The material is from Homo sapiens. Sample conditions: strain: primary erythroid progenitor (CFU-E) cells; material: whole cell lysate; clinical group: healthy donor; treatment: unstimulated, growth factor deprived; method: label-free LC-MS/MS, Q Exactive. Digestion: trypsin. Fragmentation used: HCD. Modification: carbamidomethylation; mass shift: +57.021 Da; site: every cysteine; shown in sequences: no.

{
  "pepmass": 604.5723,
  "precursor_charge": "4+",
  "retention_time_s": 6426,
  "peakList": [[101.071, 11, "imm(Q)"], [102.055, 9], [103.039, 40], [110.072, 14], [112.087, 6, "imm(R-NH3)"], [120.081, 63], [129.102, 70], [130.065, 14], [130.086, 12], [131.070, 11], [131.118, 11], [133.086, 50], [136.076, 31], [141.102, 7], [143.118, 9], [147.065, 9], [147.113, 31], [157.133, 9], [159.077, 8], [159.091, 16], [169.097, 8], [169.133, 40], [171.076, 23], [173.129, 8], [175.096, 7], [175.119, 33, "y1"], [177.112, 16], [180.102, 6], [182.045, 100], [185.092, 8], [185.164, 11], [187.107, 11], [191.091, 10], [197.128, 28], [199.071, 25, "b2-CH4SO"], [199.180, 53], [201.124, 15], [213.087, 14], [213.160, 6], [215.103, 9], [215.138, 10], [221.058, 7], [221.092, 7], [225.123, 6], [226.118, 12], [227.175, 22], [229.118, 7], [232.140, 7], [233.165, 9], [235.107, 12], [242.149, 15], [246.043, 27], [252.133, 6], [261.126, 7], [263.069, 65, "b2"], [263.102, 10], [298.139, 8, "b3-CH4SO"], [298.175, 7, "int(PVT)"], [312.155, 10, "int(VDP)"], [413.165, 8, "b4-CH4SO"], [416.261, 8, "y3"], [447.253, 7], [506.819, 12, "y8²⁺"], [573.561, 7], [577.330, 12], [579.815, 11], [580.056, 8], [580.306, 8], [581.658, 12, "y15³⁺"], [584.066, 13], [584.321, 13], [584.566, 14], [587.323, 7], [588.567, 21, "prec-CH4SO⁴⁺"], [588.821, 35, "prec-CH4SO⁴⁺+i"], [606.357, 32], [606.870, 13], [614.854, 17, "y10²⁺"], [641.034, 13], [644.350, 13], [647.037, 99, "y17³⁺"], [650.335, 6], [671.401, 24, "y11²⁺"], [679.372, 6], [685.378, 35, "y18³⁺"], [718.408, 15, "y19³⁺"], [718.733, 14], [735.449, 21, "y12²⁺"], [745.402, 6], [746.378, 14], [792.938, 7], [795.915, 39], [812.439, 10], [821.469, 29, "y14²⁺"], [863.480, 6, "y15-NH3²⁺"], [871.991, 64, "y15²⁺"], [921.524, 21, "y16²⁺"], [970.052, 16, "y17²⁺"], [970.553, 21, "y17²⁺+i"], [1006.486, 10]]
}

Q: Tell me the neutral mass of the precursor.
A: 2414.260 Da = 4 × (m/z − 1.00728).

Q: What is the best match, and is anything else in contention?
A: DM[Oxidation]VDPVTGDKLTDRDIIVLQR 0.99

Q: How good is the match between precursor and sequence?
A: The calculated m/z equals 604.5692; accordingly, the error equals +5.2 ppm.

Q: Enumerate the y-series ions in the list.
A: y1, y3, y8, y10, y11, y12, y14, y15, y16, y17, y18 and y19.